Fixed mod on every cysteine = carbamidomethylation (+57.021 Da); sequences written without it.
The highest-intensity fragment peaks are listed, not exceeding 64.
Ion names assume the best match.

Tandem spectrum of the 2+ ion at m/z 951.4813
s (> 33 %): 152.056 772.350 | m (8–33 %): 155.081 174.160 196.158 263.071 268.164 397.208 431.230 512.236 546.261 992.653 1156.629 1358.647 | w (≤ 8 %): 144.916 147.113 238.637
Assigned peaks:
| m/z | ion |
|---|---|
| 147.113 | y1 +K |
| 397.208 | y3 +SY |
| 512.236 | y4 +N[Deamidated] |
| 772.350 | y6 +PY |
| 1358.647 | y12 |
| 155.081 | b2 +GP |
| 268.164 | b3 +I |
| 431.230 | b4 +Y |
First choice: GPIYIDSITAVPYN[Deamidated]SYK 0.99
Matched intensity: 55% | Bonds covered: 8 of 16 | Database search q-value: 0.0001 | Protein: Laminin-like protein epi-1 (epi-1, Q21313) | Location: 1346-1362 | Species: Caenorhabditis elegans | Measured neutral mass: 1900.948 Da | Order not shown by the fragments: G1-P2, D6-V11, P12-Y13, S15-Y16

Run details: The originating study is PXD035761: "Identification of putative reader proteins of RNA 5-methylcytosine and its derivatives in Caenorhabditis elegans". Species of origin: Caenorhabditis elegans. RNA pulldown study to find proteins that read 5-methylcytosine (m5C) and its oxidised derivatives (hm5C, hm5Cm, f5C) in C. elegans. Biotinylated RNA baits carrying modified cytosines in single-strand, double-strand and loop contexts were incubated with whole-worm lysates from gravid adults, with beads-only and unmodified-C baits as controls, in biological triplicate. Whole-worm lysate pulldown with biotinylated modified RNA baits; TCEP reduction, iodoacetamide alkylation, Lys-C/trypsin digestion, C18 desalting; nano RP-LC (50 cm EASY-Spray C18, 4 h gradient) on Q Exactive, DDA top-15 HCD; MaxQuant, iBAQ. The sample: material: whole worm lysate, RNA bait pulldown; time: gravid adult; medium: NGM plates with E. coli HB101. Digestion of the proteins employed trypsin. The data come from Q Exactive. Note that fragments of known charge are reported as if singly charged.